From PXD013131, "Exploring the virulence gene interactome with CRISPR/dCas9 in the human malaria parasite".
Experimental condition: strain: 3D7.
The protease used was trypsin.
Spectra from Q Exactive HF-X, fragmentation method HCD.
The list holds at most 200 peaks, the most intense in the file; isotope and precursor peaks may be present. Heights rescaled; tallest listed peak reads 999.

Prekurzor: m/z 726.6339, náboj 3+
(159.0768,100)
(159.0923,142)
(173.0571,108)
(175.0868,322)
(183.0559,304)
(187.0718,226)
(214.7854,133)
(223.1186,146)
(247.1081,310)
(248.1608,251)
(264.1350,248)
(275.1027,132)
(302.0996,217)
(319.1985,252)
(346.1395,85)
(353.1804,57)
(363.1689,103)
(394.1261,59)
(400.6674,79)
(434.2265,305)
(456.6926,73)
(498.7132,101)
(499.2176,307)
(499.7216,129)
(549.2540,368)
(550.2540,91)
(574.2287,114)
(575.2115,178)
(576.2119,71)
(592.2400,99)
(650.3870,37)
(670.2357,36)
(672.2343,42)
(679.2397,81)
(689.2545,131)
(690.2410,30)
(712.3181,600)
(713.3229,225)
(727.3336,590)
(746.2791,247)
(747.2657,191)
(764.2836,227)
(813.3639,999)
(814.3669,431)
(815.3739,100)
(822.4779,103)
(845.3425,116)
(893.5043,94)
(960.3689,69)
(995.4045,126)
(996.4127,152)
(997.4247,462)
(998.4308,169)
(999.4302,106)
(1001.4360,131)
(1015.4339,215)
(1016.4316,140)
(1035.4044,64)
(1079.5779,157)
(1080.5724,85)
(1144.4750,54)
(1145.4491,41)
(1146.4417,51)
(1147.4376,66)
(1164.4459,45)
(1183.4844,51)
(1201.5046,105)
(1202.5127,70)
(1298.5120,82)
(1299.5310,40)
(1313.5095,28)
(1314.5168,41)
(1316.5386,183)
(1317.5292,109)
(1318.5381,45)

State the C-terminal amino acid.
Residue: lysine (K).

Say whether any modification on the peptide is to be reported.
Yes. Reportable: oxidation on W12.

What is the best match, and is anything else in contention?
QYANDNGVDGEW[Oxidation]TYDDATK
Confidence: 90%
Not ruled out: none in contention

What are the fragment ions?
248.1608 is y2+, 319.1985 is y3+, 434.2265 is y4+, 549.2540 is y5+, 712.3181 is y6+, 813.3639 is y7+, 1015.4339 is y8+, 1144.4750 is y9+, 1201.5046 is y10+, 1316.5386 is y11+, 363.1689 is b3+, 592.2400 is b5+, 997.4247 is y8-H2O+, 499.2176 is y8-H2O++, 1183.4844 is y10-H2O+, 1298.5120 is y11-H2O+, 275.1027 is b2-NH3+, 346.1395 is b3-NH3+, 574.2287 is b5-H2O+, 575.2115 is b5-NH3+, 689.2545 is b6-NH3+, 746.2791 is b7-NH3+, 845.3425 is b8-NH3+, 960.3689 is b9-NH3+, 1145.4491 is b11-H2O+, 1146.4417 is b11-NH3+, 264.1350 is a2+, 159.0768 is internal-GE-CO, 173.0571 is internal-DG, 187.0718 is internal-GE, 302.0996 is internal-DGE, 394.1261 is internal-YDD, 159.0923 is imm W, 499.7216 is y8-H2O++ isotope, 550.2540 is y5+ isotope, 576.2119 is b5-NH3+ isotope, 713.3229 is y6+ isotope, 814.3669 is y7+ isotope, 815.3739 is y7+ 2nd isotope, 998.4308 is y8-H2O+ isotope, 999.4302 is y8-H2O+ 2nd isotope, 1016.4316 is y8+ isotope, 1147.4376 is b11-NH3+ isotope, 1202.5127 is y10+ isotope

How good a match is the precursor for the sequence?
The calculated value is m/z 726.6347, and the resulting error is -1.0 ppm.

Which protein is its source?
Immunoglobulin G-binding protein G (spg, P06654, Streptococcus sp.), residues 258 to 276.